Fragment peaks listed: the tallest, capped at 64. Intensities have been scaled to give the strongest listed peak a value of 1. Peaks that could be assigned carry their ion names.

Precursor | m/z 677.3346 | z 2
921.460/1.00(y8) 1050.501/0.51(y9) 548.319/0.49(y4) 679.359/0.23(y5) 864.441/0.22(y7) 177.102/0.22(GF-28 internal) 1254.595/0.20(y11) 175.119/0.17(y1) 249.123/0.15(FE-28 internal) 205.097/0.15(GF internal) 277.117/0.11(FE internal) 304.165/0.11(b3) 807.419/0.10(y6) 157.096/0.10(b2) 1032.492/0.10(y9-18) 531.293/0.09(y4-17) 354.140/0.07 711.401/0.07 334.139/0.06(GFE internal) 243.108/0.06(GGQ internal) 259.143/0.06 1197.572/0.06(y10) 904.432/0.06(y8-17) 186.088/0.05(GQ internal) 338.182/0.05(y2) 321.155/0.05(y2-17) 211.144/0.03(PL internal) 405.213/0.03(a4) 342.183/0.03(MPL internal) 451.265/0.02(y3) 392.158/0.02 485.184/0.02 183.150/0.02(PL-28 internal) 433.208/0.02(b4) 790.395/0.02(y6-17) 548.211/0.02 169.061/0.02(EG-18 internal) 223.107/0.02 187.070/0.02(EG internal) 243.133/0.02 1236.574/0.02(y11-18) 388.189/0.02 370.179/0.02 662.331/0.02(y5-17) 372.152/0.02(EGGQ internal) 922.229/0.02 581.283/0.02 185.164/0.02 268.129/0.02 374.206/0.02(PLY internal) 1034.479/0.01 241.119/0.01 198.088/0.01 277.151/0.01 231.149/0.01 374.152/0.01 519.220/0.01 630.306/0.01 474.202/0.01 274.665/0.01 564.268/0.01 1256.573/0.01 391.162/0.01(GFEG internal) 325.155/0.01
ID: VGFEGGQMPLYR (99%)
Modifications: none; Molecular formula: C61H92N16O17S; Theoretical neutral mass: 1352.6547 Da; Precursor mass error: -0.0 ppm; Share of listed intensity explained: 89%; Backbone bonds with an ion: 11 of 11; Protein match: Large ribosomal subunit protein uL15 (rplO, Q1LI56); Precursor neutral mass: 1352.655 Da

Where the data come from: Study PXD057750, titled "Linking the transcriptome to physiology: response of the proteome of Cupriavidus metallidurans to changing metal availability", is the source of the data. Organism(s): Cupriavidus metallidurans CH34. Sample details: medium: Tris-buffered mineral salt medium with sodium gluconate. The proteins underwent trypsin digestion. Instrument: Orbitrap Exploris 480 (fragmentation by HCD).